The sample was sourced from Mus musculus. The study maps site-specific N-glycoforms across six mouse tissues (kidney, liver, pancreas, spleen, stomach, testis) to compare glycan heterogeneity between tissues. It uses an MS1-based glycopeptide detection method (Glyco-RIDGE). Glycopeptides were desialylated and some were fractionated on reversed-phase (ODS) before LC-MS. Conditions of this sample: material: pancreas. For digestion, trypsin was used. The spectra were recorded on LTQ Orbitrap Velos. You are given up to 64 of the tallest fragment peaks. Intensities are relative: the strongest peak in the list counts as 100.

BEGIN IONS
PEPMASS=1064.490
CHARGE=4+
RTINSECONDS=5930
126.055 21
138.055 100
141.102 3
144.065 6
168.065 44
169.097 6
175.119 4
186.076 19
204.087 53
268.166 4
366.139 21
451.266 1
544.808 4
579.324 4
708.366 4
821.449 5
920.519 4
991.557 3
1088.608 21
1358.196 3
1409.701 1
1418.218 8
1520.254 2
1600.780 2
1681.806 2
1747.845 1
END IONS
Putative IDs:
1. RFHSELN(+1622.58)ISESMIPAVIEQYLR, high
Modifications: an N-glycan of composition HexNAc4Hex5 on N7
Intensity explained: 92%
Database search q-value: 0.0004
Measured neutral mass: 4253.931 Da
Order not fixed by the main ion series: R1-I13, Y20-L21
Fragment annotation: [(138.06, "HexNAc fragment"), (141.10, "int. PA-CO"), (144.07, "HexNAc fragment"), (168.07, "HexNAc-2H2O"), (169.10, "int. PA"), (175.12, "y1"), (186.08, "HexNAc-H2O"), (204.09, "HexNAc"), (268.17, "int. PAV"), (366.14, "HexHexNAc"), (451.27, "y3"), (544.81, "y9²⁺"), (579.32, "y4"), (708.37, "y5"), (821.45, "y6"), (920.52, "y7"), (991.56, "y8"), (1088.61, "y9"), (1418.22, "Y1²⁺"), (1600.78, "Y3²⁺"), (1681.81, "Y4²⁺")]